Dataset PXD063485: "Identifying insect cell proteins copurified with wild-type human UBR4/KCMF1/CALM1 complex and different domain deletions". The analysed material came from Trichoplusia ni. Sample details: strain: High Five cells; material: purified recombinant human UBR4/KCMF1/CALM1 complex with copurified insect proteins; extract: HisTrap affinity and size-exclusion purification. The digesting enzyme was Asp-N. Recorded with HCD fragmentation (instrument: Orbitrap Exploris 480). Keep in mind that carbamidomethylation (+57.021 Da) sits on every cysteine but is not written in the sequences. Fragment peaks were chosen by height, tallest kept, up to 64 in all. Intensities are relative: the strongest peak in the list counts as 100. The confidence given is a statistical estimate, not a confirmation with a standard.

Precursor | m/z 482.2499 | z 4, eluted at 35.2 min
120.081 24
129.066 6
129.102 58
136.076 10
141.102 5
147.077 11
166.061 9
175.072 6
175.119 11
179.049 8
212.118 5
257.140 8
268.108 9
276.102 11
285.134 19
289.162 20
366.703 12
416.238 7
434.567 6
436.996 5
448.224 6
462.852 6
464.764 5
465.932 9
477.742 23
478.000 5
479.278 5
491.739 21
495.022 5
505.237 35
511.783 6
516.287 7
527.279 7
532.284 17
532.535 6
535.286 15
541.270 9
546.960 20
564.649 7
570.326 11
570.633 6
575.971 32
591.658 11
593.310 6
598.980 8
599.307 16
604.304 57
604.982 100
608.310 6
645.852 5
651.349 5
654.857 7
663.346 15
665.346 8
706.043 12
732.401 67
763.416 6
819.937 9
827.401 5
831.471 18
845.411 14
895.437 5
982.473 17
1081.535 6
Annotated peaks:
- y1, 175.12
- y2, 289.16
- y4, 505.24
- y5, 604.30
- y6, 732.40
- y6++, 366.70
- y7, 831.47
- y7++, 416.24
- y9++, 535.29
- y12+++, 465.93
- y14++, 819.94
- y14+++, 546.96
- y15+++, 575.97
- y16+++, 604.98
- internal-SS-CO, 147.08
- internal-SS, 175.07
Rank 1: [Acetyl]-ASSNEARVTHVKVSENR
Confidence in the match: confident
Not ruled out: nothing close
Chemical formula: C78H132N28O29
Share of listed intensity explained: 47%
Cleavages seen: 11 of 16
Stretches of unproven order: N4-E5, A6-V8, T9-H10, S14-E15